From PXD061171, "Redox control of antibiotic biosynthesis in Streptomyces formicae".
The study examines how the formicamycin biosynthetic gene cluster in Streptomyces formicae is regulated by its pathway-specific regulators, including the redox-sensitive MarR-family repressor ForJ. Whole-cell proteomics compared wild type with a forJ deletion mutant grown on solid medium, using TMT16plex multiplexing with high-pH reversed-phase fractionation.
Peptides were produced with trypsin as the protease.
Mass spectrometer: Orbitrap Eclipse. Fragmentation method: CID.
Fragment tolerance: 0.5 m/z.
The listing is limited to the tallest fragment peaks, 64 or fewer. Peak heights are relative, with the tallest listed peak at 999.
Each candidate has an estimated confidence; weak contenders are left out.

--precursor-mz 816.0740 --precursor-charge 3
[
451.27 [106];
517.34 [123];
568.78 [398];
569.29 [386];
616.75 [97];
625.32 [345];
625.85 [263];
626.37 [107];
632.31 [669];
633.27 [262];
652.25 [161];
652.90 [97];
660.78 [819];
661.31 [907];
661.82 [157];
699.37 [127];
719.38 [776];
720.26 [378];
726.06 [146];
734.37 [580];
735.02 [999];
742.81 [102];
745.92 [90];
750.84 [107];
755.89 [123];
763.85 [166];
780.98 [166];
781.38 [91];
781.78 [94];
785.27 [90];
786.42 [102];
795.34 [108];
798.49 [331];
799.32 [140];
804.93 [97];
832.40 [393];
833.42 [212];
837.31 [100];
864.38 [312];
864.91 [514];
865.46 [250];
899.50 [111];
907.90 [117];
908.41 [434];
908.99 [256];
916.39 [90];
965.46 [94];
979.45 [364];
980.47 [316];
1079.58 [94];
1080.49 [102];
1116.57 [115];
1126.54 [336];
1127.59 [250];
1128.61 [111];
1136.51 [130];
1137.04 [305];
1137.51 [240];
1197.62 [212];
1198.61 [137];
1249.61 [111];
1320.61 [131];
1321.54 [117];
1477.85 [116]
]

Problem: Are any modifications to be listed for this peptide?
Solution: Yes, the peptide has a TMTpro tag on the N-terminus.

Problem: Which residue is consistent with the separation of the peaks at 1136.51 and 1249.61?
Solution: Gap of 113.10 observed, consistent with residue mass 113.08 for leucine or isoleucine (L/I).

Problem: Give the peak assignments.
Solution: 517.34 [y4], 632.31 [y5], 719.38 [y6], 832.40 [y7], 979.45 [y8], 1126.54 [y9], 1197.62 [y10], 965.46 [b6], 1079.58 [b7], 1136.51 [b8], 1249.61 [b9], 625.32 [b9^2+], 1320.61 [b10], 661.31 [b10^2+], 734.37 [b11^2+], 864.91 [b13^2+], 908.41 [b14^2+], 1080.49 [b17^2+], 1137.04 [b18^2+], 633.27 [y5 isotope], 720.26 [y6 isotope], 833.42 [y7 isotope], 1127.59 [y9 isotope], 1198.61 [y10 isotope], 1321.54 [b10 isotope]

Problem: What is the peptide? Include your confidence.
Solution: [TMTpro]-SDETVENGLAFFISDDNLR
Assignment confidence: confident